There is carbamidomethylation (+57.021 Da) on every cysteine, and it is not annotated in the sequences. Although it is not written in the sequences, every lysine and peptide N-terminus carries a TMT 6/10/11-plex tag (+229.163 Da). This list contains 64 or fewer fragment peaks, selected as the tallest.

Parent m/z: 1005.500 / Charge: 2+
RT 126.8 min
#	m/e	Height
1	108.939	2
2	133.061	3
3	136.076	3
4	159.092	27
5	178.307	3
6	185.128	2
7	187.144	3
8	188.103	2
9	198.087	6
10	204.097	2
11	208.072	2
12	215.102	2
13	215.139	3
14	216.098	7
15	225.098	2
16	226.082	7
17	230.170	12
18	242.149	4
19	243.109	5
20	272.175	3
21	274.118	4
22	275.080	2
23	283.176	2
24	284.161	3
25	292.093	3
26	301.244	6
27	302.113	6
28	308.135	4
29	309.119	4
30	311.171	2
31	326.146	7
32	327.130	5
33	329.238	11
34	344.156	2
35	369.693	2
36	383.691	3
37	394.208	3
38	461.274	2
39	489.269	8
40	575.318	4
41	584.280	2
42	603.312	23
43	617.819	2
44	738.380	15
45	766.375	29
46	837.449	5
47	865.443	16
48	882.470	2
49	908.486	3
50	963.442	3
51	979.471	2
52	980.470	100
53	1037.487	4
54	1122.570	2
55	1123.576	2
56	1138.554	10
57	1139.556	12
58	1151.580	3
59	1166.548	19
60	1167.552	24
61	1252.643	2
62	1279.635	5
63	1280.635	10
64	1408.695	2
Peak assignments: 980.470 -> b6 | 766.375 -> b4 | 159.092 -> W immonium | 1167.552 -> b7 iso1 | 603.312 -> b3 | 1166.548 -> b7 | 865.443 -> b5 | 738.380 -> a4 | 1139.556 -> a7 iso1 | 230.170 -> whole tag | 329.238 -> b1 | 1138.554 -> a7 | 489.269 -> b2 | 326.146 -> internal-QNT-H2O | 216.098 -> internal-NT | 198.087 -> internal-NT-H2O | 301.244 -> a1 | 302.113 -> internal-DW | 1279.635 -> b8 | 837.449 -> a5 | 243.109 -> internal-QN | 575.318 -> a3 | 242.149 -> internal-IQ | 274.118 -> internal-DW-CO | 133.061 -> y1 | 136.076 -> Y immonium | 963.442 -> b6-NH3 | 187.144 -> internal-TI-CO | 215.139 -> internal-TI | 344.156 -> internal-QNT | 461.274 -> a2 | 204.097 -> y2 | 185.128 -> internal-IA | 215.102 -> internal-VD | 275.080 -> internal-CN | 188.103 -> internal-NT-CO
Proposed peptide: VCNYVDWIQNTIAAN 0.99
Modified residues: only the fixed ones; Formula: C86[13C]4H137N22[15N]O27S; Residues the ladder does not order: Q9-A13

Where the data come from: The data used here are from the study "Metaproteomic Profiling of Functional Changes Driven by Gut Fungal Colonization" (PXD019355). In terms of species, the sample is from Mus musculus. Experimental condition: material: jejunal tissue. Cleavage enzyme: trypsin. Spectra from Orbitrap Fusion Lumos, fragmentation method HCD.